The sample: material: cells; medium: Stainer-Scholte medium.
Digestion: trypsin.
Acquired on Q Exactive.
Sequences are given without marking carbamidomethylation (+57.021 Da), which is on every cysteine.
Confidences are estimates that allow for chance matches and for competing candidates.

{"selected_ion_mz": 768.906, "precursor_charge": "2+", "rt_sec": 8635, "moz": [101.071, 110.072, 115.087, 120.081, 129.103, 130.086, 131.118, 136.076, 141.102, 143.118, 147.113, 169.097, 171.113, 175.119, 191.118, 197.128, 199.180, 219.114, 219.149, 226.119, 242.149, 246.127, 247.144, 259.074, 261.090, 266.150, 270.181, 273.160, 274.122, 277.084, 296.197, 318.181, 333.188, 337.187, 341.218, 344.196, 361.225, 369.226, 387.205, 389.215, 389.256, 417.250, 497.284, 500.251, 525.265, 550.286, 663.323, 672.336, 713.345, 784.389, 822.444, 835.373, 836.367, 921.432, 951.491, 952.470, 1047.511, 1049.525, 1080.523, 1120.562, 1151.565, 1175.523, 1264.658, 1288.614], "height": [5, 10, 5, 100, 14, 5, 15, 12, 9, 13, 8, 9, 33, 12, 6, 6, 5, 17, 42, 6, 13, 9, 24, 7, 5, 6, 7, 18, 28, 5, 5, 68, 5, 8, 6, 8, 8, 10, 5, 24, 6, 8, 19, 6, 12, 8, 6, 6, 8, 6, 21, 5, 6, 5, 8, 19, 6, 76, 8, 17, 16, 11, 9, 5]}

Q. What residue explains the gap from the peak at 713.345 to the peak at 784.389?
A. Between the peaks lies a gap of 71.044, matching alanine (A), for which the residue mass is 71.037.

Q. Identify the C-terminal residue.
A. K = lysine.

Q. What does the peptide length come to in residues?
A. Its length is 16 residues.

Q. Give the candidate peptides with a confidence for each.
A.
- VAFVAPPAAYTASSGK (confidence 99%)

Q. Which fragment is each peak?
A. F immonium (120.081); y11 (1049.525); b3 (318.181); FV-28 internal (219.149); b2 (171.113); AFVA internal (389.215); FV internal (247.144); y10 (952.470); AF internal (219.114); y12 (1120.562); y1-18 (129.103); a2 (143.118); y11^2+ (525.265); Y immonium (136.076); AP-28 internal (141.102); AP internal (169.097); y7 (713.345); y1 (147.113); APPA internal (337.187); b4 (417.250); y6 (550.286); y8 (784.389); AF-28 internal (191.118); PPAAY internal (500.251); a4 (389.256); APP internal (266.150); y1-17 (130.086)